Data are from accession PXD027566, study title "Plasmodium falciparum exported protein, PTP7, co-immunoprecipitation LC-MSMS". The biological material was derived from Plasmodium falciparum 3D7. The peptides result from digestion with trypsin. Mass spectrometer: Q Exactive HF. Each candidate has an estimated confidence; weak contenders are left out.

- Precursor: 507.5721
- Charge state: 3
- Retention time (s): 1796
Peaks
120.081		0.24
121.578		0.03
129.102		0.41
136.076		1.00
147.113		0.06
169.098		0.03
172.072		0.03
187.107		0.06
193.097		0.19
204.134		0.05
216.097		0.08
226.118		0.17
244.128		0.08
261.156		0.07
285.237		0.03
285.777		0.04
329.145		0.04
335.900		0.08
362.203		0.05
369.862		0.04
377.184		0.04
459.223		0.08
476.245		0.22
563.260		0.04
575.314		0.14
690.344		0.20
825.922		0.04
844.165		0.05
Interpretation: DKYGFGYDVNTNK, high
Calculated monoisotopic mass: 1519.6943 Da; Error: +0.1 ppm; Backbone bonds with an ion: 7 of 12; Organism: Plasmodium falciparum; Measured neutral mass: 1519.694 Da
Ions assigned: 147.113: y1; 261.156: y2; 362.203: y3; 476.245: y4; 575.314: y5; 690.344: y6; 244.128: b2; 129.102: y1-H2O; 459.223: y4-NH3; 226.118: b2-H2O; 216.097: internal-NT; 329.145: internal-DVN; 120.081: Imm-F; 136.076: Imm-Y